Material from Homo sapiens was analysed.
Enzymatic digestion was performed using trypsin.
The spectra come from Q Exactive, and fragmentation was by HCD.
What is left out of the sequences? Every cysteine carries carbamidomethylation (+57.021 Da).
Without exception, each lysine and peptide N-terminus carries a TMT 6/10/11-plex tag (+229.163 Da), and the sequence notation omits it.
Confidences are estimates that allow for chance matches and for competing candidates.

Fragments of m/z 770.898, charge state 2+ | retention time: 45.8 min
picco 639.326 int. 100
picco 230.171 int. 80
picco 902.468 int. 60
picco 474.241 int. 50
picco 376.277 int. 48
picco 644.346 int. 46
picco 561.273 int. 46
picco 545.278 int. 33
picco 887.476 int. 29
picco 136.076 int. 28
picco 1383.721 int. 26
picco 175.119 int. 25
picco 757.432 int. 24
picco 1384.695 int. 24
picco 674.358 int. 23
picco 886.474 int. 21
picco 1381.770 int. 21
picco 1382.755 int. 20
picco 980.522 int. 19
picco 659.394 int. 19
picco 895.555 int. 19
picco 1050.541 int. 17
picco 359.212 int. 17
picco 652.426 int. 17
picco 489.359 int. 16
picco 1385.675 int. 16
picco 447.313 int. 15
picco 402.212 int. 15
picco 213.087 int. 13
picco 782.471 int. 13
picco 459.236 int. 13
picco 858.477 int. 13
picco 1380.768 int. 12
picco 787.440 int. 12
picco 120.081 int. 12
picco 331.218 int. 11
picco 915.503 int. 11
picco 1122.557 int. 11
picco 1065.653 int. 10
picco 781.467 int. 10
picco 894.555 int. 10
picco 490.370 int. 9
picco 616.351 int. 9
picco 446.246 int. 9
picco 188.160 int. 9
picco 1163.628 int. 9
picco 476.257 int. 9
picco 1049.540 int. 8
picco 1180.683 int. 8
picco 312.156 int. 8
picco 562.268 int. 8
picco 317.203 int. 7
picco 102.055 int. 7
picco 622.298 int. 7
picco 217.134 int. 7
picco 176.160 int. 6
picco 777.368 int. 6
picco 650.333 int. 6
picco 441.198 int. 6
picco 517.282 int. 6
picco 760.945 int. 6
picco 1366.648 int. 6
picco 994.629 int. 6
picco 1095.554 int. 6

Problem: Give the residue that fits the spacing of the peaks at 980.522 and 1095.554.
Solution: They sit 115.032 apart, and that matches aspartate (D) (residue mass 115.027).

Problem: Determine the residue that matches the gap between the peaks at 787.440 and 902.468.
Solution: Peak-to-peak difference 115.028; matches aspartate (D), residue mass 115.027.

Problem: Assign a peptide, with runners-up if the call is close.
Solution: {"SEDLLDYGPFR": "confident"}

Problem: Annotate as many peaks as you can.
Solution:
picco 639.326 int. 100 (y5)
picco 230.171 int. 80 (tag ion)
picco 902.468 int. 60 (b6)
picco 474.241 int. 50 (?)
picco 376.277 int. 48 (?)
picco 644.346 int. 46 (?)
picco 561.273 int. 46 (b3)
picco 545.278 int. 33 (?)
picco 887.476 int. 29 (?)
picco 136.076 int. 28 (Imm-Y)
picco 1383.721 int. 26 (?)
picco 175.119 int. 25 (y1)
picco 757.432 int. 24 (?)
picco 1384.695 int. 24 (?)
picco 674.358 int. 23 (b4)
picco 886.474 int. 21 (?)
picco 1381.770 int. 21 (?)
picco 1382.755 int. 20 (?)
picco 980.522 int. 19 (y8)
picco 659.394 int. 19 (?)
picco 895.555 int. 19 (?)
picco 1050.541 int. 17 (?)
picco 359.212 int. 17 (?)
picco 652.426 int. 17 (?)
picco 489.359 int. 16 (?)
picco 1385.675 int. 16 (?)
picco 447.313 int. 15 (?)
picco 402.212 int. 15 (y3-NH3)
picco 213.087 int. 13 (?)
picco 782.471 int. 13 (?)
picco 459.236 int. 13 (y4-NH3)
picco 858.477 int. 13 (?)
picco 1380.768 int. 12 (?)
picco 787.440 int. 12 (b5)
picco 120.081 int. 12 (Imm-F)
picco 331.218 int. 11 (?)
picco 915.503 int. 11 (?)
picco 1122.557 int. 11 (b8)
picco 1065.653 int. 10 (?)
picco 781.467 int. 10 (?)
picco 894.555 int. 10 (?)
picco 490.370 int. 9 (?)
picco 616.351 int. 9 (?)
picco 446.246 int. 9 (b2)
picco 188.160 int. 9 (?)
picco 1163.628 int. 9 (?)
picco 476.257 int. 9 (?)
picco 1049.540 int. 8 (?)
picco 1180.683 int. 8 (?)
picco 312.156 int. 8 (?)
picco 562.268 int. 8 (?)
picco 317.203 int. 7 (b1)
picco 102.055 int. 7 (Imm-E)
picco 622.298 int. 7 (y5-NH3)
picco 217.134 int. 7 (?)
picco 176.160 int. 6 (?)
picco 777.368 int. 6 (?)
picco 650.333 int. 6 (?)
picco 441.198 int. 6 (?)
picco 517.282 int. 6 (?)
picco 760.945 int. 6 (?)
picco 1366.648 int. 6 (?)
picco 994.629 int. 6 (?)
picco 1095.554 int. 6 (y9)

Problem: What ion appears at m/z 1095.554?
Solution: m/z 1095.554 is assigned as y9, that is, the last 9 residues (DLLDYGPFR), charge 1+.

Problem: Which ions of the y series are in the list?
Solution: y1, y5, y8 and y9.